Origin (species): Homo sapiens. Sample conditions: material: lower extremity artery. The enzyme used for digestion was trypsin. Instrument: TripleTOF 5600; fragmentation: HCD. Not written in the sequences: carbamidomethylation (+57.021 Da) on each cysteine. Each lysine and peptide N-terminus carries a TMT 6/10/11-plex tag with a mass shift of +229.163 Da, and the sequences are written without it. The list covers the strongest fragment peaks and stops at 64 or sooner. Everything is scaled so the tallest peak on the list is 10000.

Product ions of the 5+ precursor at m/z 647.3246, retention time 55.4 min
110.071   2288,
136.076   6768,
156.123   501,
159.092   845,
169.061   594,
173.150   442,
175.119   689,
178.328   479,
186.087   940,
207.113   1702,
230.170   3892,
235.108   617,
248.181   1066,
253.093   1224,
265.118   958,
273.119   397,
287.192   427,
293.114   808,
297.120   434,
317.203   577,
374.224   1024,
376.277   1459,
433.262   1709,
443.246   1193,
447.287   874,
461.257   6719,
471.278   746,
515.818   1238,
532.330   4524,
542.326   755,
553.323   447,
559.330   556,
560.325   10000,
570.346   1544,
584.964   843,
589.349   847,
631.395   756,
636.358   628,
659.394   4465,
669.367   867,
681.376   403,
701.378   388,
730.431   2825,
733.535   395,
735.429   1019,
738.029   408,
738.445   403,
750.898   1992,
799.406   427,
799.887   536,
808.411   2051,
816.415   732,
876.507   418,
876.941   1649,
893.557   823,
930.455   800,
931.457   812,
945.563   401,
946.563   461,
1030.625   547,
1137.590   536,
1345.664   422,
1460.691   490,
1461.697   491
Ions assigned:
376.277,y1 +K
733.535,y2 +K
447.287,y3^2 +C
1030.625,y4 +H
515.818,y4^2
589.349,y5^2 +F
669.367,y6^2 +C
750.898,y7^2 +Y
808.411,y8^2 +D
876.941,y9^2 +H
584.964,y9^3
287.192,b1 +G
374.224,b2 +S
461.257,b3 +S
560.325,b4 +V
659.394,b5 +V
730.431,b6 +A
799.406,y8-H2O^2
443.246,b3-H2O
433.262,a3
532.330,a4
631.395,a5
186.087,internal GQ
207.113,internal AY-CO
235.108,internal AY
253.093,internal HD
265.118,internal YE-CO
273.119,internal GQS
293.114,internal YE
110.071,H immonium
136.076,Y immonium
159.092,W immonium
230.170,cleaved tag
Putative peptide: GSSVVAYEGQSWHDYCFHCKK
Est. probability: 99%
Modifications: only the fixed ones | Mass error: +0.9 ppm | Share of listed intensity explained: 78% | Cleavages seen: 15 of 20 | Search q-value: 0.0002 | Precursor neutral mass: 3231.587 Da